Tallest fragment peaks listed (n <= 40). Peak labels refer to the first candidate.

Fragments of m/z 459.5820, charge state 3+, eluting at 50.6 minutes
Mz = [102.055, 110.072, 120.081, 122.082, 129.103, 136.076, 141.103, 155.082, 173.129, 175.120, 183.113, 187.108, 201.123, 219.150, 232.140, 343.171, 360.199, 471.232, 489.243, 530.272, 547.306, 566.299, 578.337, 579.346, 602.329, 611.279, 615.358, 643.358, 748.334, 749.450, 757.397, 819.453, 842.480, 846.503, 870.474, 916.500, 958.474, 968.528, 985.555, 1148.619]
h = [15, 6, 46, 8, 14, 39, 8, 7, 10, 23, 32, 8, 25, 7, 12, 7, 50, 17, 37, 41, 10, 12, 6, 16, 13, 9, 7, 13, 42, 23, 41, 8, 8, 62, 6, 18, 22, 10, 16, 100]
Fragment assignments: 175.120 y1 +R | 232.140 y2 +G | 360.199 y3 +Q | 489.243 y4 +E | 602.329 y5 +L | 985.555 y8 +RLN | 1148.619 y9 +Y | 343.171 y3-NH3 | 471.232 y4-H2O | 968.528 y8-NH3 | 566.299 y9-NH3++ | 530.272 b4-H2O | 643.358 b5-H2O | 757.397 b6-H2O | 102.055 a1 | 201.123 a2 | 136.076 imm Y
Likeliest peptide: EVYRLNLEQGR
Posterior probability: 99%
Close rivals: -
Calculated mass: 1375.7208 Da
Explained intensity: 55%
Cleavages seen: 7 of 10
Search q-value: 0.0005
Protein match: Nucleolar protein 10 (NOL10, Q9BSC4)
Residues: 157-167
Organism: Homo sapiens
Order not fixed by the main ion series: E1-V2, R4-N6

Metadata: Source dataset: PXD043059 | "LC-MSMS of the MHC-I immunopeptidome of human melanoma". Derived from Homo sapiens. The workflow contained no protease digestion step. The spectra were recorded on orbitrap.